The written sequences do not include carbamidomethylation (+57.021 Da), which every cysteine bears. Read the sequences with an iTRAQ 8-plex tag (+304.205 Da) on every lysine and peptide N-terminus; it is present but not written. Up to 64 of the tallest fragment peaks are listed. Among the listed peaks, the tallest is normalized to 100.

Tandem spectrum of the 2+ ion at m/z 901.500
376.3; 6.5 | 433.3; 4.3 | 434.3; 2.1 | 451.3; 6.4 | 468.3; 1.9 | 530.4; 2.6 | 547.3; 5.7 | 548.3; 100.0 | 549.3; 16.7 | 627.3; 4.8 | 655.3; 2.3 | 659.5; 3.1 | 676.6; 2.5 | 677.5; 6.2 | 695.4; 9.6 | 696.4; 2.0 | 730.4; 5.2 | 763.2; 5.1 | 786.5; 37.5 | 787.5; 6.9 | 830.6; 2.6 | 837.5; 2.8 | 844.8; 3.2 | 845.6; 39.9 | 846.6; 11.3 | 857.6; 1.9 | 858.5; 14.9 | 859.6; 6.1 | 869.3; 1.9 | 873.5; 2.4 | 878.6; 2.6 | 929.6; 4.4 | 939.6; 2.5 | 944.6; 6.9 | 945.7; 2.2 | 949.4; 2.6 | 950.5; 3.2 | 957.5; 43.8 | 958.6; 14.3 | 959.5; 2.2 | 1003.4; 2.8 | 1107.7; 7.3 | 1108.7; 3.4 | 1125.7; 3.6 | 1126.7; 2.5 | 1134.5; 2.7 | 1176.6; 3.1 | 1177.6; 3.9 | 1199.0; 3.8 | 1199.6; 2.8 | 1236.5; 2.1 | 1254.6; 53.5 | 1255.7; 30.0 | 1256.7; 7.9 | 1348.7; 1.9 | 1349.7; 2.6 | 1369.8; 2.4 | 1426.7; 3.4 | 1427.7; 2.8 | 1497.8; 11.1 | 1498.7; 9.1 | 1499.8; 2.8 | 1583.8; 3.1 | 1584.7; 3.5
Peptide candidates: unassigned
Precursor neutral mass: 1800.985 Da

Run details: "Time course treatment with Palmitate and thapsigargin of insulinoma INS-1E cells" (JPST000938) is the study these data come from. The biological material was derived from Rattus rattus. The sample: material: INS-1E insulinoma cells; strain: INS-1E. Enzyme used for proteolysis: trypsin. Fragment spectra were generated by CID and measured on LTQ Orbitrap Velos. Expect fragment mass errors of up to 0.5 m/z.